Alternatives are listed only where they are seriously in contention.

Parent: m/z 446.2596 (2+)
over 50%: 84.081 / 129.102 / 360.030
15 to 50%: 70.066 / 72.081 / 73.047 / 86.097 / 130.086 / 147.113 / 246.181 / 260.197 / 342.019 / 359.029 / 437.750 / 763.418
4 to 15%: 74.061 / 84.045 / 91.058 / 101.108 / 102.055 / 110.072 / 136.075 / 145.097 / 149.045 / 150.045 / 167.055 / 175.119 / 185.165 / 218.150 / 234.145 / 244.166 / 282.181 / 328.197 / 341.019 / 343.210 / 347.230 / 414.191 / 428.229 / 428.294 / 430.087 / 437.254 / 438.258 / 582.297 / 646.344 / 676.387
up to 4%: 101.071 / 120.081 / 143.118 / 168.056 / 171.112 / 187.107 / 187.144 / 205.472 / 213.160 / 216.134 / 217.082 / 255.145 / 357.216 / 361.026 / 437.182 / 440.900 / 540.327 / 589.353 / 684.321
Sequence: KSSTLEVK [98%]
Elemental formula: C38H70N10O14 | Calculated mass: 890.5073 Da | Intensity explained: 52% | Cleavages seen: 5 of 7 | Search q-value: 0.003 | From protein: Transcription initiation factor TFIID subunit 12 (TAF12, Q16514) | Position in protein: 107-114 | Order not fixed by the main ion series: T4-E6
Assigned peaks: imm(K-17) (84.081), y1-18 (129.102), y1 (147.113), imm(V) (72.081), imm(L/I) (86.097), y7 (763.418), y2 (246.181), prec-17^2 (437.750), y1-17 (130.086), y6 (676.387), imm(T) (74.061), imm(E-18) (84.045), b6 (646.344), a1 (101.108), imm(E) (102.055), prec-18^2 (437.254), b2 (216.134), y3-18 (357.216), y5 (589.353)

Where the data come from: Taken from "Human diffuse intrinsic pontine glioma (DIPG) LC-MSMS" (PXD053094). Species: Homo sapiens. Sample details: material: anti-Flag immunoprecipitate from whole-cell lysate; extract: Flag affinity pull-down, SDS-PAGE gel bands. Peptides were produced with trypsin as the protease. Precursors were fragmented using HCD; instrument: Q Exactive HF.